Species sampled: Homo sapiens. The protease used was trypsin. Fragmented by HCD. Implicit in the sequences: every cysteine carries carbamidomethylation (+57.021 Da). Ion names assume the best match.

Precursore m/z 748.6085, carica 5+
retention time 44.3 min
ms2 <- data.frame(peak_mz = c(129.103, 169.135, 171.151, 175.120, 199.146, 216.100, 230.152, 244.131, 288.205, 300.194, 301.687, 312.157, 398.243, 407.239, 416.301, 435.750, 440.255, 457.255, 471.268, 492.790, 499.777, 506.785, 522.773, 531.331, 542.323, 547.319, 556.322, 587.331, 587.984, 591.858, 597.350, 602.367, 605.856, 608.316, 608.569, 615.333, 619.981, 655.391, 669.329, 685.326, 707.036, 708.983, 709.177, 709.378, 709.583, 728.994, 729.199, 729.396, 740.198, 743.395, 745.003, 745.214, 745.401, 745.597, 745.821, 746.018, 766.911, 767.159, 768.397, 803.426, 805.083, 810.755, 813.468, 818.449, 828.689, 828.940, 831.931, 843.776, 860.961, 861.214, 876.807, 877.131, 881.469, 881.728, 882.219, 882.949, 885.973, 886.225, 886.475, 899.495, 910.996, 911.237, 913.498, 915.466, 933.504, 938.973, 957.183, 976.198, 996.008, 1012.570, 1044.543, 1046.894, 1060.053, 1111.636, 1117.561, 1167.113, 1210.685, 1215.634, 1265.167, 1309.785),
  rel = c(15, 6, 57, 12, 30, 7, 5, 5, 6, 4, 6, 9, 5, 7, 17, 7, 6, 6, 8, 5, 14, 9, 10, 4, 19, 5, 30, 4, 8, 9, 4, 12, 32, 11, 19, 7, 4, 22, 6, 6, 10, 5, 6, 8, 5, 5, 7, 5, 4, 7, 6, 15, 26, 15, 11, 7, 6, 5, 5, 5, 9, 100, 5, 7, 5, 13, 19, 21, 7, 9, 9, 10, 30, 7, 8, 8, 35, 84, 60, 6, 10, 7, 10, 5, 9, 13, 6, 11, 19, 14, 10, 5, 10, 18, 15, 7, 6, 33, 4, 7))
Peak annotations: 175.12 = y1; 416.30 = y3; 531.33 = y4; 602.37 = y5; 301.69 = y5++; 818.45 = y7; 1044.54 = y9; 522.77 = y9++; 803.43 = y13++; 831.93 = y14++; 881.47 = y15++; 587.98 = y15+++; 938.97 = y16++; 996.01 = y17++; 1060.05 = y18++; 707.04 = y18+++; 1117.56 = y19++; 1167.11 = y20++; 1215.63 = y21++; 810.76 = y21+++; 1265.17 = y22++; 843.78 = y22+++; 876.81 = y23+++; 933.50 = y25+++; 957.18 = y26+++; 976.20 = y27+++; 708.98 = y32^5; 199.15 = b2; 300.19 = b3; 813.47 = b7; 407.24 = b7++; 435.75 = b8++; 471.27 = b9++; 499.78 = b10++; 1111.64 = b11; 556.32 = b11++; 605.86 = b12++; 1309.79 = b13; 655.39 = b13++; 547.32 = b11-H2O++; 597.35 = b12-NH3++; 171.15 = a2; 745.00 = p-H2O^5; 745.21 = p-NH3^5; 230.15 = TK internal; 244.13 = DK internal; 312.16 = PVD internal; 440.26 = PVDK internal; 669.33 = PVDKND internal; 709.18 = y32^5 iso1; 709.38 = y32^5 iso2; 709.58 = y32^5 iso3
Sequence: VVTKTFHGAGLVVPVDKNDVGYRELPETDADLKR [0.99]
PTMs: none
Chemical formula: C166H268N46O52
Intensity explained: 57%
Bonds covered: 23 of 33
Source protein: Histone PARylation factor 1 (HPF1, Q9NWY4)
Position in protein: 217-250
Measured neutral mass: 3738.006 Da
Residues whose order the peaks leave open: K4-H7, Y22-L25, P26-E27, T28-D29, L32-K33